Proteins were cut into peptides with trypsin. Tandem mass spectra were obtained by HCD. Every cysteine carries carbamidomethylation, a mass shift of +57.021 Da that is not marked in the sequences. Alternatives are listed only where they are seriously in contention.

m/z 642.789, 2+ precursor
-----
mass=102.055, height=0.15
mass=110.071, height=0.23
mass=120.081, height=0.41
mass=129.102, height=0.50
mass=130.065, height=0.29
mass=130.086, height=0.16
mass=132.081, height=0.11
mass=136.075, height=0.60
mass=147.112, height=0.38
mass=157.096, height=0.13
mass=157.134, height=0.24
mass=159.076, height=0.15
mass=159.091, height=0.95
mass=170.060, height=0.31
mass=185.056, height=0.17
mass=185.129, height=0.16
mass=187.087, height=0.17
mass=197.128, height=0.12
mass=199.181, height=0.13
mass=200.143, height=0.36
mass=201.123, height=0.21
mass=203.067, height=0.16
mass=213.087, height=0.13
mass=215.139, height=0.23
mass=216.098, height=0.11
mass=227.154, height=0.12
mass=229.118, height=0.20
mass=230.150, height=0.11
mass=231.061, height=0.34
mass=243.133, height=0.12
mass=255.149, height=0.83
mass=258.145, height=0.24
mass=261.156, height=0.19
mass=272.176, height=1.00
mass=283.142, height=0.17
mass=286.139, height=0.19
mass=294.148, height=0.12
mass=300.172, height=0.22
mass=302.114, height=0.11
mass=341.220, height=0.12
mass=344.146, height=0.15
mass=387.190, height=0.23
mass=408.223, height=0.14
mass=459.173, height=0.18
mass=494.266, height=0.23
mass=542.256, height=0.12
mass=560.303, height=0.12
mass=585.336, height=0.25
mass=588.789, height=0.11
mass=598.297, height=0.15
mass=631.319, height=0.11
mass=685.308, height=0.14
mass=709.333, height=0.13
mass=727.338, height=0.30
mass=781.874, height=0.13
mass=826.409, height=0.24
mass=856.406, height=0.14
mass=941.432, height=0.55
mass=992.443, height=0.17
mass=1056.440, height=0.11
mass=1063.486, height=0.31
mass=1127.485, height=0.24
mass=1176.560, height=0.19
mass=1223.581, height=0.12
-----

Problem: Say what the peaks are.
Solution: Imm-E 102.055 | Imm-F 120.081 | y1-H2O 129.102 | y1-NH3 130.086 | y1 147.112 | Imm-W 159.091 | a2 203.067 | b2 231.061 | y2 261.156 | b3 344.146 | y3 408.223 | b4 459.173 | y4 598.297 | y5-H2O 709.333 | y5 727.338 | y6 826.409 | y7 941.432

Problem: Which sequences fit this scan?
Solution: DDIDVEW[Trp->Kynurenin]FNK
Confidence: strong

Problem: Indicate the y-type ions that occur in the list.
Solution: y1, y2, y3, y4, y5, y6 and y7.

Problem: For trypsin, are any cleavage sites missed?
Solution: No missed cleavages.